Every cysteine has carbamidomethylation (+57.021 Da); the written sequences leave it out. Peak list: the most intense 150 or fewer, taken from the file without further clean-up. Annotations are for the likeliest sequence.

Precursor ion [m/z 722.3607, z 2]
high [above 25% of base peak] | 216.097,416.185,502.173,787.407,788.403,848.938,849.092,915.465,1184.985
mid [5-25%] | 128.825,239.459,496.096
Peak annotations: 787.407 = y6 | 915.465 = y7 | 216.097 = b2 | 416.185 = b4
Peptide call: NTAELQPESGK[+114.0429]R (90%)
Modified residues: a diglycine remnant of ubiquitin on K11
Elemental formula: C58H98N20O23
Error: -3.1 ppm
Explained intensity: 47%
Bonds covered: 4 of 11
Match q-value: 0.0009
From protein: Protein phosphatase 1G (PPM1G, O15355)
Location: 509-520
Species: Homo sapiens
Observed mass: 1442.707 Da
Order taken from the database: N1-T2, A3-E4, P7-R12

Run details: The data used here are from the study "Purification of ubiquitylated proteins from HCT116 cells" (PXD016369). In terms of species, the sample is from Homo sapiens. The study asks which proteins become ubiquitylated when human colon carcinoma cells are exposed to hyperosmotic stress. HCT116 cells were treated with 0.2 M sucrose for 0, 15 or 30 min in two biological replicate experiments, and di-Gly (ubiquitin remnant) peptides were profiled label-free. Sample details: strain: HCT116; material: cells; health: colon carcinoma; treatment: untreated; dose: 0 M; time: 0 min; extract: di-Gly peptide enrichment of TUBE-captured ubiquitylated proteins. The peptides result from digestion with trypsin. Data acquired on Q Exactive.